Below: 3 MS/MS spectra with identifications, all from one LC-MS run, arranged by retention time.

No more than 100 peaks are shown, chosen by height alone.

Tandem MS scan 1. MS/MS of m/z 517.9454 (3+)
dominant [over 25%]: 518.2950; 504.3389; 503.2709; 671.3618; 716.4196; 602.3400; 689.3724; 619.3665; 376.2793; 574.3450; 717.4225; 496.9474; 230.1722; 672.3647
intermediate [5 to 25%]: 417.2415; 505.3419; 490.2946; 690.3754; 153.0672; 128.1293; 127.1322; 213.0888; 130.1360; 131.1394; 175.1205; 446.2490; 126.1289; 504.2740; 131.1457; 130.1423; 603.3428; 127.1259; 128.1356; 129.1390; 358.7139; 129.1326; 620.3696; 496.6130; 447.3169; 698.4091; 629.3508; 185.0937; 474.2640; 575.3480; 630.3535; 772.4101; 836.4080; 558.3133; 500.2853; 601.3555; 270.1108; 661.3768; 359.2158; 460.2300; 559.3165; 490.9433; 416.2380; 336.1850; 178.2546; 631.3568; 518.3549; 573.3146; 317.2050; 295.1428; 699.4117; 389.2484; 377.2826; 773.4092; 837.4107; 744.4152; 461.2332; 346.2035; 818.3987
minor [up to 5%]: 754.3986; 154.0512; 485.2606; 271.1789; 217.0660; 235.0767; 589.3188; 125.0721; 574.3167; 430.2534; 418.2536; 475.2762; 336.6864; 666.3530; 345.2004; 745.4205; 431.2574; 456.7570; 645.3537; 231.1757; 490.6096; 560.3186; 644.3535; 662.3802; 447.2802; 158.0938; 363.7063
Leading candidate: (tmt)-SEGVSM(ox)PDGAK(tmt) (very strong, 99%)
Peaks accounted for:
376.28,y(1)+
447.32,y(2)+
504.34,y(3)+
619.37,y(4)+
716.42,y(5)+
358.71,y(5)++
317.21,b(1)+
446.25,b(2)+
503.27,b(3)+
602.34,b(4)+
689.37,b(5)+
836.41,b(6)+
601.36,y(4)-H2O+
698.41,y(5)-H2O+
485.26,b(3)-H2O+
671.36,b(5)-H2O+
772.41,b(6)-CH4SO+
818.40,b(6)-H2O+
418.25,a(2)+
475.28,a(3)+
574.35,a(4)+
661.38,a(5)+
496.61,precursor-CH4SO+++
185.09,PD-CO internal
213.09,PD internal
217.07,SM(ox)-H2O internal
235.08,SM(ox) internal
270.11,PDG internal
230.17,cleaved tag
126.13,reporter ion
127.13,reporter ion
127.13,reporter ion
128.13,reporter ion
128.14,reporter ion
129.13,reporter ion
129.14,reporter ion
130.14,reporter ion
130.14,reporter ion
131.14,reporter ion
131.15,reporter ion
231.18,cleaved tag isotope
359.22,y(5)++ isotope
377.28,y(1)+ isotope
504.27,b(3)+ isotope
505.34,y(3)+ isotope
575.35,a(4)+ isotope
603.34,b(4)+ isotope
620.37,y(4)+ isotope
662.38,a(5)+ isotope
672.36,b(5)-H2O+ isotope
690.38,b(5)+ isotope
699.41,y(5)-H2O+ isotope
717.42,y(5)+ isotope
773.41,b(6)-CH4SO+ isotope
837.41,b(6)+ isotope
Apparently also in the isolation window: (tmt)-EAQAM(ox)EALGNNR [z=3] - y(1)+ 175.12, b(2)+ 430.25, y(4)+ 460.23, b(3)+ 558.31, y(5)+ 573.31, b(4)+ 629.35, y(6)+ 644.35

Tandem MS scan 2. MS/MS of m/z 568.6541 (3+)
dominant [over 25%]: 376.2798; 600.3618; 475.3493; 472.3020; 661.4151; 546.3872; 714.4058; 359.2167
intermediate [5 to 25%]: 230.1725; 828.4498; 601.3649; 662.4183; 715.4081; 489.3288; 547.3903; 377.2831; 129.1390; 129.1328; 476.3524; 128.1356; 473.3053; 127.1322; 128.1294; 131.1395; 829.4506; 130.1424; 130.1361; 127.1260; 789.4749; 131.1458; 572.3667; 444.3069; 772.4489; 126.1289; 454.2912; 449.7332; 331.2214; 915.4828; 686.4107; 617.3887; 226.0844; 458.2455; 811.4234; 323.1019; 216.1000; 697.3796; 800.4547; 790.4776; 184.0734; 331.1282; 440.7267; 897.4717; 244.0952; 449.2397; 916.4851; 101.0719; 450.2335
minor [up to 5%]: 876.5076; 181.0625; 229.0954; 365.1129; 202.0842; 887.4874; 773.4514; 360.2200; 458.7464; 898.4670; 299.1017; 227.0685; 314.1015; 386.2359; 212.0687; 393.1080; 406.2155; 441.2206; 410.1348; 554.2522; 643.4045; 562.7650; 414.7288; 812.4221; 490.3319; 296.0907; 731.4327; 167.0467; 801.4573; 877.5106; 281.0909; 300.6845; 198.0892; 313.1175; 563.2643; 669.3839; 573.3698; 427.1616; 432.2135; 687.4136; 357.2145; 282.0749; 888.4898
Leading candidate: (tmt)-ELQNNSQDAVK(tmt) (very strong, 99%)
Peaks accounted for:
376.28,y(1)+
475.35,y(2)+
546.39,y(3)+
661.42,y(4)+
789.47,y(5)+
876.51,y(6)+
359.22,b(1)+
472.30,b(2)+
600.36,b(3)+
714.41,b(4)+
828.45,b(5)+
915.48,b(6)+
643.40,y(4)-H2O+
772.45,y(5)-NH3+
386.24,y(5)-H2O++
454.29,b(2)-H2O+
697.38,b(4)-NH3+
811.42,b(5)-NH3+
897.47,b(6)-H2O+
331.22,a(1)+
444.31,a(2)+
572.37,a(3)+
686.41,a(4)+
800.45,a(5)+
887.49,a(6)+
184.07,NS-H2O internal
198.09,SQ-H2O internal
202.08,NS internal
216.10,SQ internal
229.10,NN internal
244.10,QD internal
313.12,SQD-H2O internal
331.13,SQD internal
101.07,imm(Q)
230.17,cleaved tag
126.13,reporter ion
127.13,reporter ion
127.13,reporter ion
128.13,reporter ion
128.14,reporter ion
129.13,reporter ion
129.14,reporter ion
130.14,reporter ion
130.14,reporter ion
131.14,reporter ion
131.15,reporter ion
360.22,b(1)+ isotope
377.28,y(1)+ isotope
473.31,b(2)+ isotope
476.35,y(2)+ isotope
547.39,y(3)+ isotope
573.37,a(3)+ isotope
601.36,b(3)+ isotope
662.42,y(4)+ isotope
687.41,a(4)+ isotope
715.41,b(4)+ isotope
773.45,y(5)-NH3+ isotope
790.48,y(5)+ isotope
801.46,a(5)+ isotope
812.42,b(5)-NH3+ isotope
829.45,b(5)+ isotope
877.51,y(6)+ isotope
888.49,a(6)+ isotope
898.47,b(6)-H2O+ isotope
916.49,b(6)+ isotope

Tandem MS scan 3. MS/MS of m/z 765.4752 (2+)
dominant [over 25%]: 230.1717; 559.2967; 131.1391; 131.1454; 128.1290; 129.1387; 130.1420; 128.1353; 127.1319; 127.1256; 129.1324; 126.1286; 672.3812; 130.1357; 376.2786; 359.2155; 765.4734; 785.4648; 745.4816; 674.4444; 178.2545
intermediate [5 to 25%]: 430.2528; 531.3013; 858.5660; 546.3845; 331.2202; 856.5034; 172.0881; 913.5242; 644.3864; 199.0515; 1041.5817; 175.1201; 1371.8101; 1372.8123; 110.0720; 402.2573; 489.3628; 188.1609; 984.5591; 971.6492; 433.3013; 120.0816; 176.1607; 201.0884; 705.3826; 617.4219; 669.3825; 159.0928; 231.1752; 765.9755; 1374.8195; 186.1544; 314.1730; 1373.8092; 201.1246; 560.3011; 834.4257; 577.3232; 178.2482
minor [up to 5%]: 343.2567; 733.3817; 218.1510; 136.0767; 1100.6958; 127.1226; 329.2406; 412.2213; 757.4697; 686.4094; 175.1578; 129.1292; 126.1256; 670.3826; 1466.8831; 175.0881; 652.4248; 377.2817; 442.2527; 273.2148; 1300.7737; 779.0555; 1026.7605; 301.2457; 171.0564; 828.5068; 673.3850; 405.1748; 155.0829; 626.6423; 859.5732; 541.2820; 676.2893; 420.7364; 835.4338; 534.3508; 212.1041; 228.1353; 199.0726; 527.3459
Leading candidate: (tmt)-EAEIIAGAGLK(tmt) (very strong, 99%)
Peaks accounted for:
376.28,y(1)+
489.36,y(2)+
546.38,y(3)+
617.42,y(4)+
674.44,y(5)+
745.48,y(6)+
858.57,y(7)+
971.65,y(8)+
1100.70,y(9)+
359.22,b(1)+
430.25,b(2)+
559.30,b(3)+
672.38,b(4)+
785.46,b(5)+
856.50,b(6)+
913.52,b(7)+
984.56,b(8)+
1041.58,b(9)+
541.28,b(3)-H2O+
331.22,a(1)+
402.26,a(2)+
531.30,a(3)+
644.39,a(4)+
757.47,a(5)+
828.51,a(6)+
765.47,precursor++
201.09,AE internal
314.17,AEI internal
230.17,cleaved tag
126.13,reporter ion
126.13,reporter ion
127.12,reporter ion
127.13,reporter ion
127.13,reporter ion
128.13,reporter ion
128.14,reporter ion
129.13,reporter ion
129.13,reporter ion
129.14,reporter ion
130.14,reporter ion
130.14,reporter ion
131.14,reporter ion
131.15,reporter ion
231.18,cleaved tag isotope
377.28,y(1)+ isotope
560.30,b(3)+ isotope
673.39,b(4)+ isotope
765.98,precursor++ isotope
859.57,y(7)+ isotope

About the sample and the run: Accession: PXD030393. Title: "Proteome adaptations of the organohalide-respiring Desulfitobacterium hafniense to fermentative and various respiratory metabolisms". The material is from Desulfitobacterium hafniense DCB-2. Experimental condition: strain: DCB-2; material: cells; extract: OFF-Gel peptide fraction; fraction: 01. Digested with trypsin. Fragment spectra were generated by HCD and measured on Orbitrap Fusion Lumos.